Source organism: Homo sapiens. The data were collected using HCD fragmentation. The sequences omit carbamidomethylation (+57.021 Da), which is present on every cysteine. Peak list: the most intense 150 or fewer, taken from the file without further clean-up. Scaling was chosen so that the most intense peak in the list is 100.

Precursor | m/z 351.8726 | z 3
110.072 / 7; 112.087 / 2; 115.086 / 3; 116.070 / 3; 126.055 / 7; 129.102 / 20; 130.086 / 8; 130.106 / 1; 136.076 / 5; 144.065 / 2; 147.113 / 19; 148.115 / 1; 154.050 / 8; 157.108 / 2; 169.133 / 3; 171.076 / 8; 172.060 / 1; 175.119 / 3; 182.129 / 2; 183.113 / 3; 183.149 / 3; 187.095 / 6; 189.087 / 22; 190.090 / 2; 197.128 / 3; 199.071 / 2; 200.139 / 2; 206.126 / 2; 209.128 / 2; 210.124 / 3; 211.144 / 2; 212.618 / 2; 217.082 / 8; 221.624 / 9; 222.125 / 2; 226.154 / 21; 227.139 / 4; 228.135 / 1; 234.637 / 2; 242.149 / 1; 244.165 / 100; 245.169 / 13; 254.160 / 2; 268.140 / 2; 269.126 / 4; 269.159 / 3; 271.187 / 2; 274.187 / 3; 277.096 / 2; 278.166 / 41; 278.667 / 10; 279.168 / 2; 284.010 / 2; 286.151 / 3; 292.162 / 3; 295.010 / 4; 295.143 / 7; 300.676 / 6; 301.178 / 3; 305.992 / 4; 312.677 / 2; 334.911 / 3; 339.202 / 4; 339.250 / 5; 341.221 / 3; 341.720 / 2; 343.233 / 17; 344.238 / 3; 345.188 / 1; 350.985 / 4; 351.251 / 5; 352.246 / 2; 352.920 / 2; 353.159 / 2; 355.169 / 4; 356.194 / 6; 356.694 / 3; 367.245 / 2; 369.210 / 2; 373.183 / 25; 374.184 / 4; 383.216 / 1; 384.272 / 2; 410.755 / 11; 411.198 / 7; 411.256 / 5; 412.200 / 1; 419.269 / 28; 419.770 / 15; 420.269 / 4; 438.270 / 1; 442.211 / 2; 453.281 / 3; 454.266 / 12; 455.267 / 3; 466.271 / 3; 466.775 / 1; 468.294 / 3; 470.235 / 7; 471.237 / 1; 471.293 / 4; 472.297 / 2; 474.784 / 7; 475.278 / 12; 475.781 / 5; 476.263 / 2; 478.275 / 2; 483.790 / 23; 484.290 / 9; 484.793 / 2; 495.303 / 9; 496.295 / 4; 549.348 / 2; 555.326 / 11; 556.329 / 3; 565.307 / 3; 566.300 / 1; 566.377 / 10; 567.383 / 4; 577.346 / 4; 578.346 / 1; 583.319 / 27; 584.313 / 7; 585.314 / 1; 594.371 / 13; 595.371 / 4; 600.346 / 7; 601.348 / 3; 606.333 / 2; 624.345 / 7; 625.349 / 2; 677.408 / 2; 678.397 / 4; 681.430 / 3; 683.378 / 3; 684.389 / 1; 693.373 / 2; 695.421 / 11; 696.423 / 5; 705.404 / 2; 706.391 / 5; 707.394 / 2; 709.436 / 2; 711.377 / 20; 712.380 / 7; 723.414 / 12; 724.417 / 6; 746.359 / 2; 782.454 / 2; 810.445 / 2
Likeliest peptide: SERPLQVPK
Estimated confidence: confident, 99%
Molecular formula: C46H80N14O14; Calculated monoisotopic mass: 1052.5978 Da; Precursor error: -1.8 ppm; Backbone bonds with an ion: 8 of 8; From protein: Inositol polyphosphate 5-phosphatase OCRL (OCRL, Q01968); Residues: 728-736; Neutral mass: 1052.596 Da; Order not shown by the fragments: none
Annotation: 112.087 [imm R-NH3]; 129.102 [y1-H2O]; 130.086 [y1-NH3]; 130.106 [y1-H2O iso1]; 147.113 [y1]; 148.115 [y1 iso1]; 169.133 [int. VP-CO]; 183.149 [int. PL-CO]; 187.095 [b3 2+]; 189.087 [a2]; 190.090 [a2 iso1]; 197.128 [int. VP]; 199.071 [b2-H2O]; 200.139 [int. QV-CO]; 211.144 [int. PL]; 217.082 [b2]; 226.154 [y2-H2O]; 227.139 [y2-NH3]; 228.135 [int. QV]; 242.149 [int. LQ]; 244.165 [y2]; 245.169 [y2 iso1]; 254.160 [int. RP]; 268.140 [int. ER-H2O]; 286.151 [int. ER]; 292.162 [b5 2+]; 339.202 [int. PLQ]; 341.221 [y6 2+]; 341.720 [y6 2+ iso1]; 343.233 [y3]; 344.238 [y3 iso1]; 345.188 [a3]; 355.169 [b3-H2O]; 356.194 [b6 2+]; 356.694 [b6 2+ iso1]; 367.245 [int. RPL]; 373.183 [b3]; 374.184 [b3 iso1]; 410.755 [y7-NH3 2+]; 411.256 [y7-NH3 2+ iso1]; 419.269 [y7 2+]; 419.770 [y7 2+ iso1]; 420.269 [y7 2+ iso2]; 438.270 [int. PLQV]; 453.281 [y4-H2O]; 454.266 [y4-NH3]; 455.267 [y4-NH3 iso1]; 470.235 [b4]; 471.237 [b4 iso1]; 471.293 [y4]; 472.297 [y4 iso1]; 474.784 [y8-H2O 2+]; 475.278 [y8-NH3 2+]; 475.781 [y8-NH3 2+ iso1]; 483.790 [y8 2+]; 484.290 [y8 2+ iso1]; 484.793 [y8 2+ iso2]; 495.303 [int. RPLQ]; 555.326 [a5]; 556.329 [a5 iso1]; 565.307 [b5-H2O]; 583.319 [b5]; 681.430 [y6]; 693.373 [b6-H2O]; 711.377 [b6]; 712.380 [b6 iso1]; 782.454 [a7]; 810.445 [b7]